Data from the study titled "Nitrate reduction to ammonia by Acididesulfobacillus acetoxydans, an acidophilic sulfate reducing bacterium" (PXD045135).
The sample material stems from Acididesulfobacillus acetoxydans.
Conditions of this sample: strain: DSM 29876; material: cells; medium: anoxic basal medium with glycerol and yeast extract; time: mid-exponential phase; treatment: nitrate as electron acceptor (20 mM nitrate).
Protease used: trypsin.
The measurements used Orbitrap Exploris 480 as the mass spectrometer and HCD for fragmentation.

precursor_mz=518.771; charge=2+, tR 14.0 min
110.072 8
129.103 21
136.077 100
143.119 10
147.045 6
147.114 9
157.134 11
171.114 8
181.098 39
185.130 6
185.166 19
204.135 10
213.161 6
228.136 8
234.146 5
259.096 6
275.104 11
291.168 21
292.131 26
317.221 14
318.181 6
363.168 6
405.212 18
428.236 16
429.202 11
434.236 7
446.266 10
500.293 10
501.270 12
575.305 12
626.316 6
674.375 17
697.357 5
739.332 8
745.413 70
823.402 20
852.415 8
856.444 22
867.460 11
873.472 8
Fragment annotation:
ion	m/z
y(1) +K	147.114
y(2) +G	204.135
y(3) +L	317.221
y(4) +E	446.266
y(5) +E	575.305
y(6) +V	674.375
y(7) +A	745.413
y(8) +Q	873.472
b(2) +YQ	292.131
b(3) +A	363.168
y(1)-H2O	129.103
y(8)-NH3	856.444
y(8)-H2O++	428.236
b(2)-NH3	275.104
EE internal	259.096
AVEE internal	429.202
Imm-Y	136.077
Candidate: YQAVEELGK (prob. 99%)
Molecular formula: C46H73N11O16
Calculated monoisotopic mass: 1035.5237 Da
Intensity explained: 59%
Cleavages seen: 8 of 8
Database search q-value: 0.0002
Taxon: Acididesulfobacillus acetoxydans
Neutral mass: 1035.527 Da
Order not fixed by the main ion series: none
Probably mixed in: AVGLAHAGWR, charge 2, m/z 519.29; its peaks: b(2) 171.114, b(3) 228.136, y(5) 626.316, y(6) 697.357, y(8) 867.460